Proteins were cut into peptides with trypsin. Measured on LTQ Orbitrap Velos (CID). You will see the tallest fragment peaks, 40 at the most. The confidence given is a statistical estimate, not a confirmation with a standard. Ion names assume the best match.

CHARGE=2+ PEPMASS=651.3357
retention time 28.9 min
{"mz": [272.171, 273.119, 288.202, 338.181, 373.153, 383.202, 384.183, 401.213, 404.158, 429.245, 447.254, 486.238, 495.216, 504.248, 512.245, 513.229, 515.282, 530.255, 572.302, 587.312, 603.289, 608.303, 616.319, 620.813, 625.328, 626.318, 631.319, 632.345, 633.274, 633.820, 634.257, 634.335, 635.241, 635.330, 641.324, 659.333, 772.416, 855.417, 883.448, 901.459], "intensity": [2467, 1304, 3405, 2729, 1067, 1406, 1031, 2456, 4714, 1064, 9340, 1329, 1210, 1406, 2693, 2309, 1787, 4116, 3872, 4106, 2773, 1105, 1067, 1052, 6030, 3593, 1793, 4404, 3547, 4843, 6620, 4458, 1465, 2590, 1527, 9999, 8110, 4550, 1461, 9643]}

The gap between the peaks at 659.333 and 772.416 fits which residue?
Here the gap is 113.083, a match for leucine or isoleucine (L/I) with its residue mass of 113.084.

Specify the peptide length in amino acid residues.
13 residues in total.

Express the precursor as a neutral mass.
The value is 1300.657 Da, the product of (m/z − 1.00728) and 2.

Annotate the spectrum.
447.25 = y5 | 659.33 = y7 +PN[Deamidated] | 772.42 = y8 +I | 901.46 = y9 +E | 515.28 = y10++ +K | 572.30 = y11++ +N | 273.12 = b3 +ASN | 401.21 = b4 +K | 530.26 = b5 +E | 855.42 = b8 +IPN[Deamidated] | 429.25 = y5-H2O | 641.32 = y7-H2O | 883.45 = y9-H2O | 383.20 = b4-H2O | 384.18 = b4-NH3 | 512.25 = b5-H2O | 513.23 = b5-NH3 | 625.33 = b6-H2O | 626.32 = b6-NH3

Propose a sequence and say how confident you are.
* ASNKEIPN[Deamidated]GTAAK (0.99)

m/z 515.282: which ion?
Assignment for m/z 515.282: y10++, i.e. the last 10 residues (KEIPNGTAAK), charge 2+.

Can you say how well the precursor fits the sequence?
Theoretical m/z = 651.3384, thus error = -4.2 ppm.